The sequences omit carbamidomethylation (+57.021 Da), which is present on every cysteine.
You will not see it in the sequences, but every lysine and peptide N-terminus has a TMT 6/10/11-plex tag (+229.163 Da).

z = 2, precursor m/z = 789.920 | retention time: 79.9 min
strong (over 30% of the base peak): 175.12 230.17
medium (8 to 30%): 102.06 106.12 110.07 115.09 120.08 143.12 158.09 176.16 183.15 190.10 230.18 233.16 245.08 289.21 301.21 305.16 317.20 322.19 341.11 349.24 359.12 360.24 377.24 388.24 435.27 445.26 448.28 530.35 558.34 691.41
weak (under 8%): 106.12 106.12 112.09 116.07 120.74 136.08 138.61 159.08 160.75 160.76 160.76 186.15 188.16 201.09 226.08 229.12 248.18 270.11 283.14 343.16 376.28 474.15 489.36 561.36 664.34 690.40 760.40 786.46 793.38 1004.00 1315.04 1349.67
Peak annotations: [(230.17, "intact tag"), (175.12, "y1+"), (435.27, "y3+"), (120.08, "imm F"), (558.34, "b4+"), (317.20, "b1+"), (445.26, "b3+"), (158.09, "y1-NH3+"), (289.21, "a1+"), (305.16, "y2-NH3+"), (530.35, "a4+"), (322.19, "y2+"), (341.11, "int DEN-H2O"), (360.24, "a2+"), (388.24, "b2+"), (102.06, "imm E"), (359.12, "int DEN"), (664.34, "y5+"), (474.15, "int DEND"), (793.38, "y6+"), (112.09, "imm R-NH3"), (786.46, "b6+"), (343.16, "int NDI")]
Candidate: SAGLIDENDIFR (99%)
Formula: C66[13C]4H112N17[15N]O23; Theoretical neutral mass: 1577.8252 Da; Matched intensity: 57%; Cleavages seen: 9 of 11; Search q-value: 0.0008; Source protein: E2 ubiquitin-conjugating enzyme (BcDNA:RE63412, Q8SYG3); Residues: 26-37; Organism: Drosophila melanogaster; Termini: one end was not made by the enzyme; Residues the ladder does not order: I5-D6, N8-D9

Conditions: Species of origin: Drosophila melanogaster. The sample: material: whole embryos; time: 3-5 h after egg laying (post-MZT); extract: iPOND streptavidin pull-down of EdU-labelled nascent chromatin; multiplexed conditions: EdU pulse and thymidine chase replicates. Protein cleavage by trypsin. Which fragmentation method? HCD.